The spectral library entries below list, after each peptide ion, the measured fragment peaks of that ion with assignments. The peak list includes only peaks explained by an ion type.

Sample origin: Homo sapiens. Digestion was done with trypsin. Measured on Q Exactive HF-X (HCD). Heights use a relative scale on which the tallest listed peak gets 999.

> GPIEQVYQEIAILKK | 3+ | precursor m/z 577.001
127.087 464 a2+
129.102 564 y1-H2O+
130.087 104 y1-NH3+
136.076 999 imm. Y
147.113 182 y1+
155.081 684 b2+
240.171 154 a3+
242.185 137 int LK
243.135 105 int IE
258.109 206 int EQ
268.165 118 b3+
275.208 170 y2+
292.129 152 int YQ
388.293 168 y3+
397.210 111 b4+
501.377 159 y4+
572.414 419 y5+
624.333 247 b6+
657.888 97 y11-H2O++
658.384 114 y11-NH3++
685.496 172 y6+
814.535 260 y7+
925.573 151 y8-NH3+
942.607 171 y8+
1105.661 163 y9+
Probability: 99%